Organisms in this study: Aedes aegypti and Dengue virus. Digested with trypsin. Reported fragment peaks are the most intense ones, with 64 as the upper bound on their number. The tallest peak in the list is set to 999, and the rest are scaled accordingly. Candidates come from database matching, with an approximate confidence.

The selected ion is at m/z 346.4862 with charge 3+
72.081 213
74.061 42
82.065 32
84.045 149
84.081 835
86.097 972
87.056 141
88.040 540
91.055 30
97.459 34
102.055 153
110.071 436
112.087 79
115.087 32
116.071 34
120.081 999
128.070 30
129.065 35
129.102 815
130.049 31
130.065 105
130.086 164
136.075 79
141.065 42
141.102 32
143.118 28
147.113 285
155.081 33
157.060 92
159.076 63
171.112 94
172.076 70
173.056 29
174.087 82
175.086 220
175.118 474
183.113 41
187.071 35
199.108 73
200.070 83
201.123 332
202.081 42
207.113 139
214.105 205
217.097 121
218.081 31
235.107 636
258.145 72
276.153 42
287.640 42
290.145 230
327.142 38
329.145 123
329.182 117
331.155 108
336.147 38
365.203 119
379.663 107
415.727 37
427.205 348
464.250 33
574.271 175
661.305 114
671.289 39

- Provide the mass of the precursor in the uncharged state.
  1036.437 Da; that is (m/z − 1.00728) times 3.

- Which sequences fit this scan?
  DFNSFHDR
Est. probability: 0.98

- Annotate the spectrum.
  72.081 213 unknown
74.061 42 unknown
82.065 32 unknown
84.045 149 unknown
84.081 835 unknown
86.097 972 unknown
87.056 141 immonium N
88.040 540 a1
91.055 30 unknown
97.459 34 unknown
102.055 153 unknown
110.071 436 immonium H
112.087 79 immonium R-NH3
115.087 32 unknown
116.071 34 unknown
120.081 999 immonium F
128.070 30 unknown
129.065 35 unknown
129.102 815 unknown
130.049 31 unknown
130.065 105 unknown
130.086 164 unknown
136.075 79 unknown
141.065 42 unknown
141.102 32 unknown
143.118 28 unknown
147.113 285 unknown
155.081 33 unknown
157.060 92 unknown
159.076 63 unknown
171.112 94 unknown
172.076 70 unknown
173.056 29 unknown
174.087 82 unknown
175.086 220 unknown
175.118 474 y1
183.113 41 unknown
187.071 35 unknown
199.108 73 unknown
200.070 83 unknown
201.123 332 unknown
202.081 42 unknown
207.113 139 unknown
214.105 205 y3++
217.097 121 unknown
218.081 31 unknown
235.107 636 a2
258.145 72 unknown
276.153 42 unknown
287.640 42 y4++
290.145 230 y2
327.142 38 unknown
329.145 123 unknown
329.182 117 unknown
331.155 108 y5++
336.147 38 unknown
365.203 119 unknown
379.663 107 y6-NH3++
415.727 37 unknown
427.205 348 y3
464.250 33 unknown
574.271 175 y4
661.305 114 y5
671.289 39 unknown

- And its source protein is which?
  AAEL017061-PA (AaeL_AAEL017061, J9HJJ8, Aedes aegypti), residues 555 to 562 (not unique: other genes encoding it, 2).

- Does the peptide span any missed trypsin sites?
  Zero.

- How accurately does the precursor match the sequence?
  +0.5 ppm, based on a calculated m/z of 346.4860.

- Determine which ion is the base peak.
  The m/z 120.081 peak is immonium F, meaning the immonium ion of phenylalanine.